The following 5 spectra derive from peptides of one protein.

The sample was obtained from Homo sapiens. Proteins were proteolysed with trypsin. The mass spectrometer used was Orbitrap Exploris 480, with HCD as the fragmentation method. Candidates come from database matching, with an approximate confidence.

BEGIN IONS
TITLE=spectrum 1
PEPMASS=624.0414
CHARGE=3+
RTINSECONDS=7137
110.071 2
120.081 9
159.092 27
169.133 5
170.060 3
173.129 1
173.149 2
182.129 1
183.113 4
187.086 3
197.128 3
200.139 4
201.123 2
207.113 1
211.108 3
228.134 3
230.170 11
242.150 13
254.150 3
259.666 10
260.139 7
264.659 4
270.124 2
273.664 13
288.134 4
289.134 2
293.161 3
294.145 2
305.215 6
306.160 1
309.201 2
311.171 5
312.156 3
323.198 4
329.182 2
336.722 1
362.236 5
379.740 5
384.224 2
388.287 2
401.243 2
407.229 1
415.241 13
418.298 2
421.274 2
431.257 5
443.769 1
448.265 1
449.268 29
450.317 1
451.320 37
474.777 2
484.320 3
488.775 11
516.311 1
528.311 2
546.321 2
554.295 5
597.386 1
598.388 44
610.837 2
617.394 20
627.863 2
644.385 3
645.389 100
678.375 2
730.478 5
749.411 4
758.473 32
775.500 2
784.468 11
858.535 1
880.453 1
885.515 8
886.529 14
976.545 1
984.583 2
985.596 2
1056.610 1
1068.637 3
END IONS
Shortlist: {"(tmtpro)-GSPVIQVTWFK(tmtpro)": "secure, 99%"}
Labelled peaks:
F immonium: 120.081
W immonium: 159.092
int PV-CO: 169.133
int VT-CO: 173.129
int VT-H2O: 183.113
int PV: 197.128
int QV-CO: 200.139
int VT: 201.123
int QV: 228.134
int IQ: 242.150
int TW-CO: 260.139
int TW-H2O: 270.124
int TW: 288.134
cleaved tag: 305.215
int QVT-H2O: 311.171
int QVT: 329.182
b1: 362.236
y3-NH3++: 384.224
a2: 421.274
b2-H2O: 431.257
b2: 449.268
y1: 451.320
b3-H2O: 528.311
b3: 546.321
y2: 598.388
a4: 617.394
b4: 645.389
a5: 730.478
b5: 758.473
y3: 784.468
a6: 858.535
y4: 885.515
b6: 886.529
y5: 984.583
b7: 985.596
b8-H2O: 1068.637

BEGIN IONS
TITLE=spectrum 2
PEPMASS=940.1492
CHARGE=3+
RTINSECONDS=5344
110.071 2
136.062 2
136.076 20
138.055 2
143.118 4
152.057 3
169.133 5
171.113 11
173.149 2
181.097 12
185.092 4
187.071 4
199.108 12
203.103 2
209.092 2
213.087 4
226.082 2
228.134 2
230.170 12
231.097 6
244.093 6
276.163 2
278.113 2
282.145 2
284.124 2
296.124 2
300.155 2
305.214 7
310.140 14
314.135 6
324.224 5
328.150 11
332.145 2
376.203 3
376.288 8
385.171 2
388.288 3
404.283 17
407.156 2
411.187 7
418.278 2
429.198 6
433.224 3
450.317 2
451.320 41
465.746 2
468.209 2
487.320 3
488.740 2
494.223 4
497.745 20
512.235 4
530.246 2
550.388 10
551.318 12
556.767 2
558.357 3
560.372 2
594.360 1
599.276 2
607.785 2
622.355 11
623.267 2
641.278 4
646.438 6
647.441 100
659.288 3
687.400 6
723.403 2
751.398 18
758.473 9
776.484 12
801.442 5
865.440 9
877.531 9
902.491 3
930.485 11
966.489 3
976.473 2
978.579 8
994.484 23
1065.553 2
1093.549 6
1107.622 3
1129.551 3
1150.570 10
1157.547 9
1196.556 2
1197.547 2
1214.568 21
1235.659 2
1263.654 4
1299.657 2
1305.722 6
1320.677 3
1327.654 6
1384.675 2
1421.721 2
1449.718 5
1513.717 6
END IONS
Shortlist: {"(tmtpro)-VM(ox)AENEYGIGEPTETTEPVK(tmtpro)": "secure, 99%"}
Labelled peaks:
Y immonium: 136.076
int GI-CO: 143.118
int GI: 171.113
int PT-H2O: 181.097
int TT-H2O: 185.092
int GE: 187.071
int PT: 199.108
int TT: 203.103
int TE-H2O: 213.087
int EN-H2O: 226.082
int GIG: 228.134
int TE: 231.097
int EN: 244.093
int IGE-H2O: 282.145
int GEP: 284.124
int IGE: 300.155
cleaved tag: 305.214
int EPT-H2O: 310.140
int TET-H2O: 314.135
y3++: 324.224
int EPT: 328.150
int TET: 332.145
a1: 376.288
int GEPT: 385.171
b1: 404.283
int NEY: 407.156
int PTET: 429.198
y1: 451.320
b2-CH4SO: 487.320
int PTETT: 530.246
y2: 550.388
b2: 551.318
b3-CH4SO: 558.357
a3: 594.360
b3: 622.355
y3: 647.441
int PTETTE: 659.288
b4-CH4SO: 687.400
a4: 723.403
b4: 751.398
y4-H2O: 758.473
y4: 776.484
b5-CH4SO: 801.442
b5: 865.440
y5: 877.531
b6-CH4SO: 930.485
a6: 966.489
b6-H2O: 976.473
y6: 978.579
b6: 994.484
b7-CH4SO: 1093.549
y7: 1107.622
a7: 1129.551
b8-CH4SO: 1150.570
b7: 1157.547
b8-H2O: 1196.556
b8-NH3: 1197.547
b8: 1214.568
b9-CH4SO: 1263.654
a9: 1299.657
y9: 1305.722
b10-CH4SO: 1320.677
b9: 1327.654
b10: 1384.675
b11-CH4SO: 1449.718
b11: 1513.717

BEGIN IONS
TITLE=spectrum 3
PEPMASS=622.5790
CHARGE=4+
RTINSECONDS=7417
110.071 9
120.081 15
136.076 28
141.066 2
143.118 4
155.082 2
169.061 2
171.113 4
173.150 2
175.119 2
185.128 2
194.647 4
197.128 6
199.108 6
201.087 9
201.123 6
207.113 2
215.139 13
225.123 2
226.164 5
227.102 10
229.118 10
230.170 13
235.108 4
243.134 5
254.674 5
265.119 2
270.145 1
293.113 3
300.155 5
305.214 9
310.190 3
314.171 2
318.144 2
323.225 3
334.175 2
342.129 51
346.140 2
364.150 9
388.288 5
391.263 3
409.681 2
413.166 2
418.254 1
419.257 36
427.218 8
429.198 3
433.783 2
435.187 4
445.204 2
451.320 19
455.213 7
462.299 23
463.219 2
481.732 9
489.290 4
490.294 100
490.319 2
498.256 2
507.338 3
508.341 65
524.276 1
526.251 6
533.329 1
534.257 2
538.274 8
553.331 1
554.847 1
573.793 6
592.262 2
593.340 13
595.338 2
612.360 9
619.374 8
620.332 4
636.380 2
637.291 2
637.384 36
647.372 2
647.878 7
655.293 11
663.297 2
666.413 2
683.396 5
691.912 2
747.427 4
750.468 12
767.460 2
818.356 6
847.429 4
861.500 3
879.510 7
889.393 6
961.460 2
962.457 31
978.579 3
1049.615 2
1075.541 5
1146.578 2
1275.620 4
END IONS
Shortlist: {"(tmtpro)-NAMPEDIAEYAVEIEGK(tmtpro)": "secure, 99%"}
Labelled peaks:
Y immonium: 136.076
int AV-CO: 143.118
int AV: 171.113
int IA: 185.128
int PE-CO: 199.108
int AE: 201.087
int DI-CO: 201.123
int YA-CO: 207.113
int EI-CO: 215.139
int EI-H2O: 225.123
y1++: 226.164
int PE: 227.102
int DI: 229.118
int YA: 235.108
int EI: 243.134
y2++: 254.674
int EY-CO: 265.119
int EY: 293.113
int DIA: 300.155
cleaved tag: 305.214
y3-H2O++: 310.190
int IAE: 314.171
int YAV: 334.175
int PED: 342.129
int AEY-H2O: 346.140
int AEY: 364.150
a1: 391.263
b1: 419.257
int EDIA: 429.198
int AEYA: 435.187
y1: 451.320
int PEDI: 455.213
a2: 462.299
int EYAV: 463.219
b2: 490.294
y2: 508.341
int PEDIA: 526.251
a3: 593.340
y3-H2O: 619.374
y3: 637.384
int PEDIAE: 655.293
y4: 750.468
b5: 847.429
y5-H2O: 861.500
y5: 879.510
b6: 962.457
y6: 978.579
y7: 1049.615
b7: 1075.541
b8: 1146.578
b9: 1275.620

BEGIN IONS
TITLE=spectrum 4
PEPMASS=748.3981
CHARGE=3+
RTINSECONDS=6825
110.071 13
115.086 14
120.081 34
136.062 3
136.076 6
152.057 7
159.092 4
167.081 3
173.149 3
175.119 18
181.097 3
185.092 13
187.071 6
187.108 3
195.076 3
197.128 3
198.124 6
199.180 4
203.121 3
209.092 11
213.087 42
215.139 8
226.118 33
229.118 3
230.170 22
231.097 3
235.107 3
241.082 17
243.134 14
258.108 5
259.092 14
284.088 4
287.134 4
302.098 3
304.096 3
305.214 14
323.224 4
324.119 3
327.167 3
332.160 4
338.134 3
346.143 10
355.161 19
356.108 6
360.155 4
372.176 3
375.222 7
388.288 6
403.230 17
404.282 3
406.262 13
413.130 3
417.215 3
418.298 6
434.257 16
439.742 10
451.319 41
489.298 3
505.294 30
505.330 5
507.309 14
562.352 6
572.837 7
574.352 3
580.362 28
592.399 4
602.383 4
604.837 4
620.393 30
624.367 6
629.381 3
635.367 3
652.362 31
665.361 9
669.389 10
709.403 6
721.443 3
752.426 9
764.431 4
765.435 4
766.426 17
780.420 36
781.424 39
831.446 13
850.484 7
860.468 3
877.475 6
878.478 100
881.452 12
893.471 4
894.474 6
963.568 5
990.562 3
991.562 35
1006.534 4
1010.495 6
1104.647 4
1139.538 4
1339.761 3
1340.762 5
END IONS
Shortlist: {"(tmtpro)-TTLEELLEEDGEEK(tmtpro)": "secure, 99%"}
Labelled peaks:
int EDG-H2O: 284.088
int EDG: 302.098
cleaved tag: 305.214
int LEE: 372.176
b1: 406.262
y1: 451.319
b2-H2O: 489.298
b2: 507.309
y2-H2O: 562.352
y2: 580.362
a3: 592.399
b3-H2O: 602.383
b3: 620.393
y3: 709.403
y4: 766.426
a5: 850.484
b5-H2O: 860.468
b5: 878.478
y5: 881.452
a6: 963.568
b6: 991.562
y6: 1010.495
b7: 1104.647
y7: 1139.538

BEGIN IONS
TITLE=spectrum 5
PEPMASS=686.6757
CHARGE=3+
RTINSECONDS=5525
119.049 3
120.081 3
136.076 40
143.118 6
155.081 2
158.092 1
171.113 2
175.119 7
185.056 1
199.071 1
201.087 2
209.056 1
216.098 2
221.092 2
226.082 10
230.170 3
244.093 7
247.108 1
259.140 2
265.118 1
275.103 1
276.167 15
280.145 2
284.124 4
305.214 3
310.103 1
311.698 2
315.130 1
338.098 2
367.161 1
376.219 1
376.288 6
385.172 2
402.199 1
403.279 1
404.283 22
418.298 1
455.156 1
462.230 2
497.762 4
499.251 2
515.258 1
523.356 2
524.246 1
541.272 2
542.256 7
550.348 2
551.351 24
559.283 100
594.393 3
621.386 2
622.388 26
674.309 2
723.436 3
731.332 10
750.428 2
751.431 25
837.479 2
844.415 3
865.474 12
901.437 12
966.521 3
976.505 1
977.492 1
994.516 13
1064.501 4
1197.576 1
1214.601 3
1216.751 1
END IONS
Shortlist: {"(tmtpro)-VFAENEYGIGDPGETR": "secure, 99%"}
Labelled peaks:
F immonium: 120.081
Y immonium: 136.076
int GI-CO: 143.118
int PG: 155.081
y1-NH3: 158.092
int GI: 171.113
y1: 175.119
int AE: 201.087
int EN-CO: 216.098
int YG: 221.092
int EN-H2O: 226.082
int EN: 244.093
y2-NH3: 259.140
y2: 276.167
y5++: 280.145
int PGE: 284.124
cleaved tag: 305.214
int AEN: 315.130
a1: 376.288
int PGET: 385.172
b1: 404.283
y4: 462.230
a2: 523.356
y10-NH3++: 524.246
y5-H2O: 541.272
y5-NH3: 542.256
b2: 551.351
y5: 559.283
a3: 594.393
b3: 622.388
y6: 674.309
a4: 723.436
y7: 731.332
b4: 751.431
a5: 837.479
y8: 844.415
b5: 865.474
y9: 901.437
a6: 966.521
b6-H2O: 976.505
b6-NH3: 977.492
b6: 994.516
y10: 1064.501
b8-NH3: 1197.576
b8: 1214.601

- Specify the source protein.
  Titin (TTN, Q8WZ42).